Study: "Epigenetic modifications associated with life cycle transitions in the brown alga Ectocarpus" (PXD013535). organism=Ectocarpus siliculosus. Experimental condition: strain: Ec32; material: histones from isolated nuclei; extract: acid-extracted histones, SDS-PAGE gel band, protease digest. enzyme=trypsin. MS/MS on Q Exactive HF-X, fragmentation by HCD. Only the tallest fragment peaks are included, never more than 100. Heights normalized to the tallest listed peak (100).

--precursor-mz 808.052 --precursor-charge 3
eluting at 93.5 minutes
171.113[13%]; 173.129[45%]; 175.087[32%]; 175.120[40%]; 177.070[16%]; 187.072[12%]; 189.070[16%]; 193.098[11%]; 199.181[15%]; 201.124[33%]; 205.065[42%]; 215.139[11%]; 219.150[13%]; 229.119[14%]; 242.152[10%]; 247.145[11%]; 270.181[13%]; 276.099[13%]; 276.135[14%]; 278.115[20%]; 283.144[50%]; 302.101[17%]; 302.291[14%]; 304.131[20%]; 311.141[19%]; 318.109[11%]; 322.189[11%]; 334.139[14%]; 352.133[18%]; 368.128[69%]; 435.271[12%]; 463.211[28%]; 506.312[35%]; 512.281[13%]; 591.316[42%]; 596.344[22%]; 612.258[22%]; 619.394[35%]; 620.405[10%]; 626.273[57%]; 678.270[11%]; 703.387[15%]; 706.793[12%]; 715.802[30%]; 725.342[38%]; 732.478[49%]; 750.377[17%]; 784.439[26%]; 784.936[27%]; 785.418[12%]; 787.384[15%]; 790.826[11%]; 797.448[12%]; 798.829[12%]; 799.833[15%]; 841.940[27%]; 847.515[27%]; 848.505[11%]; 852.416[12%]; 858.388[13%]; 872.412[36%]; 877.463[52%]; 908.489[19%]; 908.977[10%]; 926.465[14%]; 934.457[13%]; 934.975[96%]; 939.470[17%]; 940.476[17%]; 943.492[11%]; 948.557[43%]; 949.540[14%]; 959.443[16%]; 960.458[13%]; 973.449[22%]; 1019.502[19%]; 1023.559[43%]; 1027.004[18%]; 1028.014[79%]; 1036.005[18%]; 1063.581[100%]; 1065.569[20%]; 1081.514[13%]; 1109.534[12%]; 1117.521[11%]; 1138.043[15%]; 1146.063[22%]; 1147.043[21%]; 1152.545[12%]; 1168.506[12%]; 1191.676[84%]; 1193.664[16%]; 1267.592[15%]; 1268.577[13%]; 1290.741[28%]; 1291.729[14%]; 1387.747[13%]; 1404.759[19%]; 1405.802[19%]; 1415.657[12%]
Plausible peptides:
* M[+15.9949]GYWDADYNVKDTDILALFR (high, 99%)
Molecular formula: C110H160N26O34S | Explained intensity: 47% | Bonds covered: 18 of 19 | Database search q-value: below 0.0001 | Species: Ectocarpus siliculosus | Observed mass: 2421.134 Da | Order not shown by the fragments: Y8-N9
Peak identities: y1 175.120; a2 177.070; int DA 187.072; int DI-CO 201.124; b2 205.065; int DI 229.119; int YN 278.115; int DAD 302.101; b3-CH4SO 304.131; y2 322.189; b3 368.128; y3 435.271; y4 506.312; y10++ 596.344; y5 619.394; y6 732.478; y13++ 784.439; y13++ iso1 784.936; y14++ 841.940; y7 847.515; y15++ 877.463; y16-NH3++ 926.465; y16++ 934.975; y8 948.557; y17-NH3++ 1019.502; y17++ 1028.014; y9 1063.581; y18++ 1109.534; y19++ 1138.043; y10 1191.676; y11 1290.741; y12-NH3 1387.747